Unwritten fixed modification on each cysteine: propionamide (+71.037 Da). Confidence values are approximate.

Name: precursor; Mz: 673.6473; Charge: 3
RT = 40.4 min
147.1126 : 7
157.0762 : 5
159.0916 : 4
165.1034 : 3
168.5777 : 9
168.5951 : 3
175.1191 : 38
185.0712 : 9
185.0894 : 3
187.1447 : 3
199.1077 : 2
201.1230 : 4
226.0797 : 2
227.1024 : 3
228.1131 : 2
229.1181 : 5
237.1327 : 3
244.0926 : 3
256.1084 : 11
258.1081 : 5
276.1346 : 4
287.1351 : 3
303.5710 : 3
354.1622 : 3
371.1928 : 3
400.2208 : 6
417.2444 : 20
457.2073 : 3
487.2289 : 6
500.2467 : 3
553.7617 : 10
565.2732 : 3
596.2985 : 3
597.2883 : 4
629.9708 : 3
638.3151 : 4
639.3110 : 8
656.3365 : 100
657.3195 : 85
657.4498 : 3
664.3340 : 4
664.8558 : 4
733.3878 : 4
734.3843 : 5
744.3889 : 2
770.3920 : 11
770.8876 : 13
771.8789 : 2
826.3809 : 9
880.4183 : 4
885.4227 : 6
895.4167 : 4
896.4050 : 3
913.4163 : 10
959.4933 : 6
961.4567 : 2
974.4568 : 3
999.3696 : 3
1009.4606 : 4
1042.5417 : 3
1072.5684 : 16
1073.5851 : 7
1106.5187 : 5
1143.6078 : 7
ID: DNTRPGANSPEM(+15.99)WSEAIK, fairly high, 90%
Elemental formula: C84H131N25O31S | Precursor mass error: +1.8 ppm | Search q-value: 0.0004
Fragment ions: y1 at 147.1126 | y6 at 733.3878 | y7 at 880.4183 | y8 at 1009.4606 | y9 at 1106.5187 | y9(2+) at 553.7617 | y10(2+) at 597.2883 | y16(2+) at 895.4167 | b4 at 487.2289 | b8 at 826.3809 | b9 at 913.4163 | b9(2+) at 457.2073 | a9 at 885.4227 | imm(W) at 159.0916

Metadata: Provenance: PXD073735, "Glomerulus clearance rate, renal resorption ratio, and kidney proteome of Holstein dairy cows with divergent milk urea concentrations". The sample comes from Bos taurus. Experimental condition: strain: German Holstein; material: kidney cortex and medulla; medium: total mixed ration, 15% crude protein. Proteolytic enzyme: trypsin. MS instrument: Q Exactive HF.